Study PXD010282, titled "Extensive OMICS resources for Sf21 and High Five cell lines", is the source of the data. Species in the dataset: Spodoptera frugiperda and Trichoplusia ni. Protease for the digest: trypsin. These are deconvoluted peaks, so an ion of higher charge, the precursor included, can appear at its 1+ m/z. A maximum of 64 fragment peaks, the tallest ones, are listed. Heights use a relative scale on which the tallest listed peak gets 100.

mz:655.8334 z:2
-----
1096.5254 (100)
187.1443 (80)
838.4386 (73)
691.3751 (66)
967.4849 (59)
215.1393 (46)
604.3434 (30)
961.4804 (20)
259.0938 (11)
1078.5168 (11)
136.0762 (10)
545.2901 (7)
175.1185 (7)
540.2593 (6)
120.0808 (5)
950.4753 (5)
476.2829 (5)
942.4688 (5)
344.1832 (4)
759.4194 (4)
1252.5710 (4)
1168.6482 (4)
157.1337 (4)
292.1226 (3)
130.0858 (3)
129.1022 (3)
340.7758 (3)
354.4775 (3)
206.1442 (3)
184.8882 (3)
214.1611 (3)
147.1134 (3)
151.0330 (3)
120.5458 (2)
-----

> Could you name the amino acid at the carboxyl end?
R, that is, arginine.

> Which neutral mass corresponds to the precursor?
Applying (m/z − 1.00728) × 2 yields 1309.652 Da.

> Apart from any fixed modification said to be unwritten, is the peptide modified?
No, none to report.

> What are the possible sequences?
TLEEFSGATISR
Probability: 0.99

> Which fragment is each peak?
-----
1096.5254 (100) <y10>
187.1443 (80) <a2>
838.4386 (73) <y8>
691.3751 (66) <y7>
967.4849 (59) <y9>
215.1393 (46) <b2>
604.3434 (30) <y6>
961.4804 (20) <unknown>
259.0938 (11) <EE internal>
1078.5168 (11) <y10-H2O>
136.0762 (10) <unknown>
545.2901 (7) <unknown>
175.1185 (7) <y1>
540.2593 (6) <y10-NH3++>
120.0808 (5) <immonium F>
950.4753 (5) <unknown>
476.2829 (5) <y4>
942.4688 (5) <unknown>
344.1832 (4) <b3>
759.4194 (4) <unknown>
1252.5710 (4) <unknown>
1168.6482 (4) <unknown>
157.1337 (4) <unknown>
292.1226 (3) <unknown>
130.0858 (3) <unknown>
129.1022 (3) <unknown>
340.7758 (3) <unknown>
354.4775 (3) <unknown>
206.1442 (3) <unknown>
184.8882 (3) <unknown>
214.1611 (3) <unknown>
147.1134 (3) <unknown>
151.0330 (3) <unknown>
120.5458 (2) <unknown>
-----

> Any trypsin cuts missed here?
Missed cleavages: none.

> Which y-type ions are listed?
y1, y4, y6, y7, y8, y9 and y10.

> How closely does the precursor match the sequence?
From the calculated m/z, 655.8330, an error of +0.6 ppm follows.

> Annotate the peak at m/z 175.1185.
That's y1 at m/z 175.1185, in other words the last residue (R), charge 1+.